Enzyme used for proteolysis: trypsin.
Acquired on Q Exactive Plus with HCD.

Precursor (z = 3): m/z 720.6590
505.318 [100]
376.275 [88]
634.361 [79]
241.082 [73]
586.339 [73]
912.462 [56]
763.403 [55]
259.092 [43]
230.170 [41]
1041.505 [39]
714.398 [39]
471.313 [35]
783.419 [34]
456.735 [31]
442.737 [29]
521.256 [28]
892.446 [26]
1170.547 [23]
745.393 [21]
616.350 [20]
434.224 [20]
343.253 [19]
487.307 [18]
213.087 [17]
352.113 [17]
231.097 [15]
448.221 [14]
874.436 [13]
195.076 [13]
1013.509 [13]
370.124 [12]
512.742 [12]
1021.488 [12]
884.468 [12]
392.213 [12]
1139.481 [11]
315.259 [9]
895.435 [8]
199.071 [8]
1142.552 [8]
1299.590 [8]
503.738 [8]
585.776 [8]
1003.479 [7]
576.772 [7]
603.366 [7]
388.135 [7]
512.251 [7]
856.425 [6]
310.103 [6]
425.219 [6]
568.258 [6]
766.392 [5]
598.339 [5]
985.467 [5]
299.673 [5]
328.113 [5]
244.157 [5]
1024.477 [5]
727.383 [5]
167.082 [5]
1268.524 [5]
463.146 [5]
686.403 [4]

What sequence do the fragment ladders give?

The 3+ precursor ion, m/z 720.6590, has neutral mass 2158.955 Da.

y series, C-terminal end first, starting from the mass of water plus a proton (19.018):
y1 376.275: +357.257 = K(+229.16)
y2 505.318: +129.043 = E
y3 634.361: +129.043 = E
y4 763.403: +129.042 = E
y5 892.446: +129.043 = E
y6 1021.488: +129.042 = E
End of the y ladder to MH+: 1138.47 = a gap, left open

b series from the N-terminal end, starting value H+ (1.007):
b1 343.253: +342.246 = L/I with the terminal +229.16
b2 471.313: +128.060 = Q
b3 586.339: +115.026 = D
b4 714.398: +128.059 = Q
b? 1139.481: +425.083 = a gap, left open
b? 1268.524: +129.043 = E

That gives [TMT6plex]-LQDQ[425.083]EEEEEK[TMT6plex]; these steps do not settle the rest. Mass does not tell L from I, so L stands for either.

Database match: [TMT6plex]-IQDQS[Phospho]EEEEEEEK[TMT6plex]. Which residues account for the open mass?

- S[Phospho]EE: calculated 425.084, observed 425.083
Its calculated mass is 2158.956 Da, and the precursor gives 2158.955.

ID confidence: 99%
Fragment annotation: 376.28 = y1, 505.32 = y2, 634.36 = y3, 763.40 = y4, 892.45 = y5, 1021.49 = y6, 343.25 = b1, 471.31 = b2, 586.34 = b3, 714.40 = b4, 1139.48 = b7, 1268.52 = b8, 487.31 = y2-H2O, 244.16 = y2-H2O++, 616.35 = y3-H2O, 745.39 = y4-H2O, 874.44 = y5-H2O, 1003.48 = y6-H2O, 783.42 = b5-H3PO4, 912.46 = b6-H3PO4, 1041.51 = b7-H3PO4, 1170.55 = b8-H3PO4, 1299.59 = b9-H3PO4, 315.26 = a1, 686.40 = a4, 231.10 = internal EE-CO, 241.08 = internal EE-H2O, 259.09 = internal EE, 370.12 = internal EEE-H2O, 388.14 = internal EEE, 230.17 = cleaved tag